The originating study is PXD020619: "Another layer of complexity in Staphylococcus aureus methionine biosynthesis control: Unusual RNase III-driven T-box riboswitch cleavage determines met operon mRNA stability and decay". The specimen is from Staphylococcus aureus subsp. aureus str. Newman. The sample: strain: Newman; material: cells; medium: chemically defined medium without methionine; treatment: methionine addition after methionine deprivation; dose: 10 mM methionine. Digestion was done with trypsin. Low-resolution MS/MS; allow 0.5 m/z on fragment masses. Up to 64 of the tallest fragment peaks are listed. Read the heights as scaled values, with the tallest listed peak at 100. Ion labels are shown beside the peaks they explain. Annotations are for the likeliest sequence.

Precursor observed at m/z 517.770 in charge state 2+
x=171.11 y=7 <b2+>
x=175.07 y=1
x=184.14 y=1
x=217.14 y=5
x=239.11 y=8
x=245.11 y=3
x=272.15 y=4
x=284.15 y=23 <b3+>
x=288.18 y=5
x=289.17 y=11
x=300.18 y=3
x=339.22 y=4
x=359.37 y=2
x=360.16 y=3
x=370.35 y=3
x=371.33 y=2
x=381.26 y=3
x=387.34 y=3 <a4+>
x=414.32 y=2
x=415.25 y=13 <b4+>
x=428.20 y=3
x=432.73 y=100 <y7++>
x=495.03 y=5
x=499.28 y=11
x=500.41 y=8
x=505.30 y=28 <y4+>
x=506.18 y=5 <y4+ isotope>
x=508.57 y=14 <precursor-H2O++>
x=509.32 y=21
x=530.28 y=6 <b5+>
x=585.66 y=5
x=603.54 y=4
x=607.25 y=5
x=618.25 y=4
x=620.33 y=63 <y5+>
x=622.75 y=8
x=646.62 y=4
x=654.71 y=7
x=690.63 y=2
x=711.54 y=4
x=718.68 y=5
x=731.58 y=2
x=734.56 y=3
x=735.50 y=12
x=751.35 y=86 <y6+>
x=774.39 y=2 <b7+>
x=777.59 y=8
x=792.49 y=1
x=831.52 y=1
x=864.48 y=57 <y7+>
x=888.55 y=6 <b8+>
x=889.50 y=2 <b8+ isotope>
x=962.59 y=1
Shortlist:
1) GIIMDPFNK, near certain
Calculated monoisotopic mass: 1033.5267 Da | Matched intensity: 69% | Cleavages seen: 6 of 8 | Species: Staphylococcus aureus | Order not shown by the fragments: G1-I2, P6-F7